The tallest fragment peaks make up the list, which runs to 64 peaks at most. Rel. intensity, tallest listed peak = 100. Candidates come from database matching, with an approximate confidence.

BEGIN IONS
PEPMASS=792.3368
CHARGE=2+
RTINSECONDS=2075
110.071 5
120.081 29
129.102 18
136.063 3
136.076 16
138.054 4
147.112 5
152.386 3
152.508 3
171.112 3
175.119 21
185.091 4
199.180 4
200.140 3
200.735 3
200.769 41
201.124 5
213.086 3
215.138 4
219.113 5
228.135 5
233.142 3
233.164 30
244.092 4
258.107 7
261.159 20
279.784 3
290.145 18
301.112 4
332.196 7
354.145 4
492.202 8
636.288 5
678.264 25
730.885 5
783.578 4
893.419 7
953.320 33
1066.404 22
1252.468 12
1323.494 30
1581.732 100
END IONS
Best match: LFAADIC[Carbamidomethyl]DGESDDR
Chance of being right: 0.99
Other contenders: none in contention
Modifications: carbamidomethylation on C7
Mass error: +1.3 ppm
Explained intensity: 50%
Backbone bonds with an ion: 8 of 13
Protein: 1-phosphatidylinositol 4-kinase (LOC551182, A0A7M7GJP9)
Residues: 568-581
Protein's organism: Apis mellifera
Observed mass: 1582.659 Da
Order taken from the database: L1-F2, A4-D5, C7-D8, G9-E10, S11-D12
Assigned peaks: 120.081 (F immonium); 175.119 (y1); 219.113 (int(FA)); 233.164 (a2); 258.107 (int(AAD)); 261.159 (b2); 290.145 (y2); 332.196 (b3); 492.202 (y4); 678.264 (y6); 953.320 (y8); 1066.404 (y9); 1252.468 (y11); 1323.494 (y12)

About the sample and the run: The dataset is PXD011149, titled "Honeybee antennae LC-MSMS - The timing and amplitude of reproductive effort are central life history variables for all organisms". Sampled organism(s): Apis mellifera. Proteins were cut into peptides with trypsin. Acquisition instrument: Q Exactive.